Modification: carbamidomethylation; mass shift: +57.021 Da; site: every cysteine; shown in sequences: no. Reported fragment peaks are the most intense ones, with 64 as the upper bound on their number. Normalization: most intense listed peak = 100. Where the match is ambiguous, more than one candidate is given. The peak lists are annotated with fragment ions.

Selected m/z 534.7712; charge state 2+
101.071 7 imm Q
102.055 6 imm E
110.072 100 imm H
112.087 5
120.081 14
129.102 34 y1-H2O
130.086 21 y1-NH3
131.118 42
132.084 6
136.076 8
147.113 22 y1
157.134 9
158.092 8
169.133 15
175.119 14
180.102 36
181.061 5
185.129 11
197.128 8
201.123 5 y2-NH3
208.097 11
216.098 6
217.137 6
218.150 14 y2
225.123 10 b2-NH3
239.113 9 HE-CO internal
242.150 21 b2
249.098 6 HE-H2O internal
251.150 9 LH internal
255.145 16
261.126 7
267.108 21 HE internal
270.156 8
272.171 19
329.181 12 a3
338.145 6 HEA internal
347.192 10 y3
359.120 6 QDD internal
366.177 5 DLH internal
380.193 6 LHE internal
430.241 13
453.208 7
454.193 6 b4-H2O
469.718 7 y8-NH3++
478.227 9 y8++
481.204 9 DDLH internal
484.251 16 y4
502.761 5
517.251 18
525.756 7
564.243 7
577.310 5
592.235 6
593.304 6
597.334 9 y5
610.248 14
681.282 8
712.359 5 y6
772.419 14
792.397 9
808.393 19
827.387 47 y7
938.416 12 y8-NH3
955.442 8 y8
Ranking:
#1 LQDDLHEAK: 99%
Mods: none | Chemical formula: C45H73N13O17 | Theoretical neutral mass: 1067.5247 Da | Mass error: +2.9 ppm | Intensity explained: 54% | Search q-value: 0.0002 | Order not shown by the fragments: none

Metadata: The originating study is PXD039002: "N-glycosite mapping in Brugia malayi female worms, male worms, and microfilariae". The specimen is from Brugia malayi. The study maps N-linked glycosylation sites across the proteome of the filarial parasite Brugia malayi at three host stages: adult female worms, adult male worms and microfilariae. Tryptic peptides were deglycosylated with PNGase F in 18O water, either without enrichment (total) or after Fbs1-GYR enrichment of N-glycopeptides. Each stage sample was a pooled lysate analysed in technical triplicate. The digestion used trypsin. Source instrument: Q Exactive.